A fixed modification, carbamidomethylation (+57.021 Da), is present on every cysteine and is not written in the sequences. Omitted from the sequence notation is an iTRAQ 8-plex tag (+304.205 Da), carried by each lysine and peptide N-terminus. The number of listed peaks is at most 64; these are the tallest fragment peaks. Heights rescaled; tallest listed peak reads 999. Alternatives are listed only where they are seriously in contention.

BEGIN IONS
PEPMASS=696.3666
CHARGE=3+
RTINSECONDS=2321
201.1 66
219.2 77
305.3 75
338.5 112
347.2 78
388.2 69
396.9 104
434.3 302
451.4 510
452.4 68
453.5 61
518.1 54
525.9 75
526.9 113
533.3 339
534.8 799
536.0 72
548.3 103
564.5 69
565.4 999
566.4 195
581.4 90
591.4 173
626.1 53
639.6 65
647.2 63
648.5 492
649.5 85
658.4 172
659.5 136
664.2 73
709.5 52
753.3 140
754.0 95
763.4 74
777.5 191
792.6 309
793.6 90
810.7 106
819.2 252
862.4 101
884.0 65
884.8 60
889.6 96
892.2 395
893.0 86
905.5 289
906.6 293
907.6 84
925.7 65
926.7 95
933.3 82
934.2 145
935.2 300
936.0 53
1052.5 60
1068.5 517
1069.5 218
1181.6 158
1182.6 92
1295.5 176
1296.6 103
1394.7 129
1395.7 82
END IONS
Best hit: EVDEQM[Dioxidation]LNVQNK [good]
Modifications: dioxidation on M6 | Elemental formula: C73[13C]14H147N23[15N]2O31S | Monoisotopic mass: 2086.0826 Da | Explained intensity: 68% | Cleavages seen: 10 of 11 | Order not fixed by the main ion series: D3-E4
Explained peaks:
y1	451.4
y2	565.4
y3++	347.2
y4	792.6
y4++	396.9
y5	906.6
b1	434.3
b2	533.3
b4	777.5
b5	905.5
b6	1068.5
b6++	534.8
b7	1181.6
b7++	591.4
b8	1295.5
b9	1394.7
b11++	819.2
y2-NH3	548.3
y5-NH3	889.6
b6-H2O++	525.9
b8++ or b3	648.5
y1 iso1	452.4
y2 iso1	566.4
y4 iso1	793.6
y5 iso1	907.6
b6 iso1	1069.5
b7 iso1	1182.6
b8 iso1	1296.6
b9 iso1	1395.7

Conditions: The sample was prepared from Rattus rattus. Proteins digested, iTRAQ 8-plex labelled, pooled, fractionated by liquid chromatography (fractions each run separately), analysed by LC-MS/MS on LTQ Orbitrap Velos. Experimental condition: material: INS-1E insulinoma cells; strain: INS-1E. The proteins underwent trypsin digestion. The peptide ions were fragmented by CID; the mass spectrometer was LTQ Orbitrap Velos. Expect fragment mass errors of up to 0.5 m/z.